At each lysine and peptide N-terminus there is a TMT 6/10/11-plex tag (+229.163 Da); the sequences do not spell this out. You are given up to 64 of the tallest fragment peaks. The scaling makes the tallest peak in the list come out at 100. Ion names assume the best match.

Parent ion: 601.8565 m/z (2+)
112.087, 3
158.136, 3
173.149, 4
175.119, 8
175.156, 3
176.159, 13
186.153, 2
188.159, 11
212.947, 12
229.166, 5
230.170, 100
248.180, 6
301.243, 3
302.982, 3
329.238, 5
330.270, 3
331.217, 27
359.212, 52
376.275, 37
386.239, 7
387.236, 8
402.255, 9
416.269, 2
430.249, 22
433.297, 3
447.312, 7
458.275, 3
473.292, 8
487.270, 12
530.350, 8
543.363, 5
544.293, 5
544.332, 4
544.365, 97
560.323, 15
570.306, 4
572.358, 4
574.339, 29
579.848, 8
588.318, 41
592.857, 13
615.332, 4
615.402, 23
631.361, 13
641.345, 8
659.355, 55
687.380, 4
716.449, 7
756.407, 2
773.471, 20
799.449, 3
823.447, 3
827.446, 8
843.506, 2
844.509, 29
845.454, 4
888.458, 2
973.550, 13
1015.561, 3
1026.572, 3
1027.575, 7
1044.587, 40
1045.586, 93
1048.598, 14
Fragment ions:
y1+: 376.275
y2+: 447.312
y3+: 544.365
y4+: 615.402
y5+: 716.449
y6+: 773.471
y6++: 387.236
y7+: 844.509
b1+: 359.212
b2+: 430.249
b3+: 487.270
b4+: 588.318
b5+: 659.355
b6+: 756.407
b7+: 827.446
b4-H2O+: 570.306
b5-H2O+: 641.345
a1+: 331.217
a2+: 402.255
a4+: 560.323
a5+: 631.361
a7+: 799.449
precursor-H2O++: 592.857
whole tag: 230.170
Leading candidate: EAGTAPAK
Match confidence: 0.99
Other candidates: none
PTMs: only the fixed ones | Chemical formula: C47[13C]8H93N11[15N]2O16 | Calculated mass: 1201.7072 Da | Explained intensity: 63% | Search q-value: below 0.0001 | Protein match: Myosin-binding protein C, slow-type (MYBPC1, A0A3Q2L3W6) | Location: 39-46 | Taxon: Equus caballus | Residues the ladder does not order: none

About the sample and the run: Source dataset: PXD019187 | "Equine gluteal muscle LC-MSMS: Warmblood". Biological source: Equus caballus. Conditions of this sample: strain: Warmblood; material: gluteus medius muscle; mixed groups: myofibrillar myopathy and control horses in one TMT10 set; extract: RIPA buffer protein extract, tryptic peptides. The digesting enzyme was trypsin. MS used: Q Exactive HF.